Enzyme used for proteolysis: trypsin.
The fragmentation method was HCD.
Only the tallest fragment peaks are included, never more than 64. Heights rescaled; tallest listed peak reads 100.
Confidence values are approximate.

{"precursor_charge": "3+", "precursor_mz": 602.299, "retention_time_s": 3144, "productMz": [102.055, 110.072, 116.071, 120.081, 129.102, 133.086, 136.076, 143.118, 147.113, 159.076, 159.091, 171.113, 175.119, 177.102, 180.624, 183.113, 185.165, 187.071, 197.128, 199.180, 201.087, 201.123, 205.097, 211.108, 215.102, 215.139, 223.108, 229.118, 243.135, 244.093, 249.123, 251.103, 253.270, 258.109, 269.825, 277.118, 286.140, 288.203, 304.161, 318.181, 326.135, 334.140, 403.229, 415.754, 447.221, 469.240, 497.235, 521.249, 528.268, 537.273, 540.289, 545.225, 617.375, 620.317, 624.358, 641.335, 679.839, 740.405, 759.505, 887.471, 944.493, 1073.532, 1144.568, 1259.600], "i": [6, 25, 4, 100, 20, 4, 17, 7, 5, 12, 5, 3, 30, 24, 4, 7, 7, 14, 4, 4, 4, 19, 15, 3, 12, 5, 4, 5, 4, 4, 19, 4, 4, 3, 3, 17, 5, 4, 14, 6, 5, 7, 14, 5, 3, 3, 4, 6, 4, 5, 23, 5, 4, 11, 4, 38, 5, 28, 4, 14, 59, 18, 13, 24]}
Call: LGFEVDAEGFVTHVER
Assignment confidence: almost certain, 99%
Alternative assignments: none
Mods: none; Molecular formula: C81H121N21O26; Calculated mass: 1803.8792 Da; Explained intensity: 79%; Bonds covered: 14 of 15; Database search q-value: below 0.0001; Protein: Signal-induced proliferation-associated protein 1 (SIPA1, Q96FS4); Protein's organism: Homo sapiens
Peak labels:
| m/z | ion |
|---|---|
| 102.055 | imm. E |
| 110.072 | imm. H |
| 120.081 | imm. F |
| 143.118 | a2 |
| 159.076 | internal DA-CO |
| 171.113 | b2 |
| 175.119 | y1 |
| 177.102 | internal GF-CO |
| 183.113 | internal VT-H2O |
| 187.071 | internal DA |
| 201.087 | internal AE |
| 201.123 | internal VT |
| 205.097 | internal GF |
| 211.108 | internal EV-H2O |
| 215.102 | internal VD |
| 229.118 | internal EV |
| 249.123 | internal FE-CO |
| 258.109 | internal AEG |
| 277.118 | internal FE |
| 286.140 | internal VDA |
| 304.161 | y2 |
| 318.181 | b3 |
| 334.140 | internal GFE |
| 403.229 | y3 |
| 447.221 | b4 |
| 528.268 | y9-H2O++ |
| 537.273 | y9++ |
| 540.289 | y4 |
| 641.335 | y5 |
| 679.839 | y12++ |
| 740.405 | y6 |
| 887.471 | y7 |
| 944.493 | y8 |
| 1073.532 | y9 |
| 1144.568 | y10 |
| 1259.600 | y11 |